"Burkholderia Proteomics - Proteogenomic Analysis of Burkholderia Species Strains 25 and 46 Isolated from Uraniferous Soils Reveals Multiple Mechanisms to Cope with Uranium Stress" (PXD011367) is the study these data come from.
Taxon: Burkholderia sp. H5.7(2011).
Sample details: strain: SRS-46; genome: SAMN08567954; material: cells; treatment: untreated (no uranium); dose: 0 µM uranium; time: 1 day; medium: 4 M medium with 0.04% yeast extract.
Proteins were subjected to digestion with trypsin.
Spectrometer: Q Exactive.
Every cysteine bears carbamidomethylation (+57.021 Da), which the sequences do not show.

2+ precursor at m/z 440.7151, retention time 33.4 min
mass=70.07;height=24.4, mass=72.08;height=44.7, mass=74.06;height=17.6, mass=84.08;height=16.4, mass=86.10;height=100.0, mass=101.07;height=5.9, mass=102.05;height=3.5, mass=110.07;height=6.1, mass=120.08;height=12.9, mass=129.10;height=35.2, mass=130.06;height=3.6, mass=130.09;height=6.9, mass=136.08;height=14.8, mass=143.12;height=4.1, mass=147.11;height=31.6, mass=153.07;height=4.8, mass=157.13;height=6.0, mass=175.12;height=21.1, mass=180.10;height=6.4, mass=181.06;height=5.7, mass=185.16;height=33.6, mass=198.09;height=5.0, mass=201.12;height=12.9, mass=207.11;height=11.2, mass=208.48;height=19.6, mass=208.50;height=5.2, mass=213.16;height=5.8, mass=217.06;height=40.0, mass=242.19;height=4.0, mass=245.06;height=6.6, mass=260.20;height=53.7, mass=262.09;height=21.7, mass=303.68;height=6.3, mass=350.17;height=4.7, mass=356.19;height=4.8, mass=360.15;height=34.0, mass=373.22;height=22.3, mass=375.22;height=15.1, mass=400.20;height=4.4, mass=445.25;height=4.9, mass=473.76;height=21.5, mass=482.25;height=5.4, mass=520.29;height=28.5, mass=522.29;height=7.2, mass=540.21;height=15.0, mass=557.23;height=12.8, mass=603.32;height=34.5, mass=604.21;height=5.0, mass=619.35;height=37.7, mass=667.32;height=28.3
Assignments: 147.11: y1 +K, 260.20: y2 +L, 375.22: y3 +D, 522.29: y4 +F, 619.35: y5 +P, 262.09: b2 +M[+15.9949]N, 129.10: y1-H2O, 130.09: y1-NH3, 242.19: y2-H2O, 198.09: b2-CH4SO, 245.06: b2-NH3, 557.23: b5-CH4SO, 604.21: b5-NH3, 360.15: internal PFD, 70.07: Imm-P, 84.08: Imm-K-NH3, 86.10: Imm-L/I, 120.08: Imm-F
Best hit: M[+15.9949]NPFDLK
ID confidence: very high
Theoretical neutral mass: 879.4160 Da
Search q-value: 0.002
Precursor neutral mass: 879.416 Da
Residues whose order the peaks leave open: M1-N2